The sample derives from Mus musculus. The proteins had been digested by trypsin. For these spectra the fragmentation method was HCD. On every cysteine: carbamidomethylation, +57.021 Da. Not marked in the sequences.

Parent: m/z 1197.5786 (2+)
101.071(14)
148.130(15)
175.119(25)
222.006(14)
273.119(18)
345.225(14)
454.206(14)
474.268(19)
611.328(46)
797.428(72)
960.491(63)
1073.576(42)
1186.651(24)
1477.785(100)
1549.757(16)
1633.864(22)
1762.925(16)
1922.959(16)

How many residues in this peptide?
Length: 22 residues.

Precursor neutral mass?
Taking the proton mass 1.00728 off the m/z and then multiplying by 2 gives 2393.143 Da.

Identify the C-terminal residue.
Arginine, i.e. R.

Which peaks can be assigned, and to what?
* 175.119 = y1+
* 345.225 = y3+
* 474.268 = y4+
* 611.328 = y5+
* 797.428 = y7+
* 960.491 = y8+
* 1073.576 = y9+
* 1186.651 = y10+
* 1477.785 = y13+
* 1633.864 = y15+
* 1762.925 = y16+
* 1922.959 = y17+
* 273.119 = b3+
* 454.206 = b5-H2O+
* 101.071 = immonium Q

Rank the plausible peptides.
SGQQACEGVGSFLLYSVHEGIR (prob. 99%)

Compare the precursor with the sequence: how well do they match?
Since the calculated m/z is 1197.5790, the error works out to -0.3 ppm.

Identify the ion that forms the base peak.
Ion: y13+. m/z: 1477.785. Corresponds to the last 13 residues (GSFLLYSVHEGIR), charge 1+.